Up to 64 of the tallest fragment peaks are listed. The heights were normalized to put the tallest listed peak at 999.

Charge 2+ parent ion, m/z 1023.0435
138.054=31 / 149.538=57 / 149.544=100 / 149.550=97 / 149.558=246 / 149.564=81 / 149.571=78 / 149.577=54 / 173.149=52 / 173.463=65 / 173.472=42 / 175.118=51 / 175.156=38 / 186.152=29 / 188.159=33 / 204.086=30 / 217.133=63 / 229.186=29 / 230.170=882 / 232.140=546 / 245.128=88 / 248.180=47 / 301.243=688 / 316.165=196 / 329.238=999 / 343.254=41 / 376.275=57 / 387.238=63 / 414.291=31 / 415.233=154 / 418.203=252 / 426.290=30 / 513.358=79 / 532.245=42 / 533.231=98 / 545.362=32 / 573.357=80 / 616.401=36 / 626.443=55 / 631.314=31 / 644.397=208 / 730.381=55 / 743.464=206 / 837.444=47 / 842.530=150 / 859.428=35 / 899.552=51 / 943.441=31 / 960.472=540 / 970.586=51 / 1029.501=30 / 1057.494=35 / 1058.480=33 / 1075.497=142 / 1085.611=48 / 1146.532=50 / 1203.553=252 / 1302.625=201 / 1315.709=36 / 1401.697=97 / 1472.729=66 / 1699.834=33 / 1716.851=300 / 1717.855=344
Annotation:
mz,ion
175.12,y1
232.14,y2
418.20,y4
532.25,y5
631.31,y6
730.38,y7
859.43,y8
960.47,y9
1075.50,y10
1146.53,y11
1203.55,y12
1302.63,y13
1401.70,y14
1472.73,y15
1716.85,y17
329.24,b1
426.29,b2
573.36,b3
644.40,b4
743.46,b5
842.53,b6
899.55,b7
970.59,b8
1085.61,b9
1315.71,b11
943.44,y9-NH3
1057.49,y10-H2O
1058.48,y10-NH3
1699.83,y17-NH3
301.24,a1
545.36,a3
616.40,a4
217.13,internal PF-CO
245.13,internal PF
316.17,internal PFA
415.23,internal PFAV
230.17,tag ion
1717.86,y17 isotope
Best candidate: [TMT6plex]-VPFAVVGAN[Deamidated]TEVVNADGR 99%
Modifications: a TMT 6/10/11-plex tag on the N-terminus and deamidation on N9 | Chemical formula: C87[13C]4H146N23[15N]O29 | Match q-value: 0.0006 | From protein: Septin-like protein (CTHT_0032480, G0S572) | Order not shown by the fragments: A15-D16

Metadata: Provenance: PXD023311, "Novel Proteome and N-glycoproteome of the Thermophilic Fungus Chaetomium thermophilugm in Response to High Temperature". Derived from Thermochaetoides thermophila. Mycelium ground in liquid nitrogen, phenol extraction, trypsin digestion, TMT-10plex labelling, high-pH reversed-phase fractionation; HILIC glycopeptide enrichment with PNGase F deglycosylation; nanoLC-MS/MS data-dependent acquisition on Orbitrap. Sample conditions: strain: CGMCC 3.17990; material: mycelium; medium: CCM medium; time: 3 days growth; temperature: 30, 50 and 55 °C mixed in one TMT set; fraction: 15. Digestion was done with trypsin. How were the spectra acquired? On Q Exactive Plus, using HCD.